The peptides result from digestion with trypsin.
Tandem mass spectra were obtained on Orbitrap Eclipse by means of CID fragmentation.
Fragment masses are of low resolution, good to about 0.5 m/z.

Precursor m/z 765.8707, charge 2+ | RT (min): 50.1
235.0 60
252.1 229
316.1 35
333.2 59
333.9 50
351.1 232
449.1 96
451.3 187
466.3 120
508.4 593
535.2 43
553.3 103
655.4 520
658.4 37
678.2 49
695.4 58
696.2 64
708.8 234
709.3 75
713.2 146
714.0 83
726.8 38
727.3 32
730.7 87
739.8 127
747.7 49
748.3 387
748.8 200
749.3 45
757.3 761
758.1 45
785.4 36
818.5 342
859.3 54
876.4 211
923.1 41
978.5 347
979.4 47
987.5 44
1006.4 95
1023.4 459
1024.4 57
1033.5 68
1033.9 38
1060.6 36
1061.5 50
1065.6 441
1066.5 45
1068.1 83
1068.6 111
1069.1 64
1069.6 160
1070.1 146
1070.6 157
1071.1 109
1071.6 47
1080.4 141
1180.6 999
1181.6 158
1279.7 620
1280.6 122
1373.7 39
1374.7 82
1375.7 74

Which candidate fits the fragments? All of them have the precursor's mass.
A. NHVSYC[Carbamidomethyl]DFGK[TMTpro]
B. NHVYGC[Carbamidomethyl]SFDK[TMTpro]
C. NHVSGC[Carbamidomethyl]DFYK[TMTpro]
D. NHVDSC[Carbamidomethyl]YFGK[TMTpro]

Option D, NHVDSC[Carbamidomethyl]YFGK[TMTpro]. The matched b and y ions number 11 for A, 9 for B, 9 for C and 17 for D.

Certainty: 99%
Interpreted peaks: [(235.0, "b2-NH3"), (252.1, "b2"), (333.2, "b3-H2O"), (351.1, "b3"), (449.1, "b4-NH3"), (451.3, "y1"), (466.3, "b4"), (508.4, "y2"), (535.2, "b5-H2O"), (553.3, "b5"), (655.4, "y3"), (695.4, "b6-H2O"), (708.8, "y9 2+"), (713.2, "b6"), (757.3, "p-H2O 2+"), (818.5, "y4"), (859.3, "b7-NH3"), (876.4, "b7"), (978.5, "y5"), (979.4, "y5 isotope"), (1006.4, "b8-NH3"), (1023.4, "b8"), (1024.4, "b8 isotope"), (1065.6, "y6"), (1066.5, "y6 isotope"), (1080.4, "b9"), (1180.6, "y7"), (1181.6, "y7 isotope"), (1279.7, "y8"), (1280.6, "y8 isotope")]